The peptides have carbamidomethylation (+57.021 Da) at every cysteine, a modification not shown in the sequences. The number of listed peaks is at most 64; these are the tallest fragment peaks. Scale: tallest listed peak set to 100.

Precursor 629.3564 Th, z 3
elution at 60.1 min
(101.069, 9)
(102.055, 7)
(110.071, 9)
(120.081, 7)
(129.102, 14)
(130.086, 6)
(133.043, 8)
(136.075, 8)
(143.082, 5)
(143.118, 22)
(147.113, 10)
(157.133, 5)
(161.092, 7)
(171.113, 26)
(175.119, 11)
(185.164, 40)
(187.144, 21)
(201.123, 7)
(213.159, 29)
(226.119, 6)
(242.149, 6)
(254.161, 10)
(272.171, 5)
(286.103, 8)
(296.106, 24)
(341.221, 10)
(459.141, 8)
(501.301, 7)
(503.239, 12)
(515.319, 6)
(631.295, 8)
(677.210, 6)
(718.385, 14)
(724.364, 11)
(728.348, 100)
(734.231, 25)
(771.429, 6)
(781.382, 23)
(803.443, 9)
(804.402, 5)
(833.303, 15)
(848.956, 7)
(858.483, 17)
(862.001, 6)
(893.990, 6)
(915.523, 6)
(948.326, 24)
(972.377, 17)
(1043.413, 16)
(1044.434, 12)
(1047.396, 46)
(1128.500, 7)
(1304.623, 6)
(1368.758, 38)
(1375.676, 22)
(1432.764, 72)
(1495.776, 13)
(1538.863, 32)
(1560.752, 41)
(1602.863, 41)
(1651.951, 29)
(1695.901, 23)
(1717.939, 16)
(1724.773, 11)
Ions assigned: 1432.764 [y13], 1602.863 [y15], 1368.758 [y13-64], 1538.863 [y15-64], 1651.951 [y16-64], 171.113 [b2], 143.118 [a2], 858.483 [y16^2], 129.102 [y1-18], 147.113 [y1], 341.221 [b4], 201.123 [y4-17^2], 102.055 [immonium E], 515.319 [y5], 862.001 [y17-64^2], 130.086 [y1-17], 242.149 [internal ALG], 893.990 [y17^2]
Best hit: VALGIPRPPPPEM(ox)PASLK
Estimated confidence: good, 90%
Alternatives: n/a
Mods: oxidation on M13
Calculated monoisotopic mass: 1885.0495 Da
Bonds covered: 7 of 17
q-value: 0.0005
Organism: Drosophila melanogaster
Observed mass: 1885.047 Da

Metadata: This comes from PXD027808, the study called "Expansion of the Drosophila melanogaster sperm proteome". Species of origin: Drosophila melanogaster. Sample details: strain: w1118; material: sperm from seminal vesicles; time: 7 days old; medium: cornmeal medium. For digestion, trypsin was used. Note that the instrument was Q Exactive.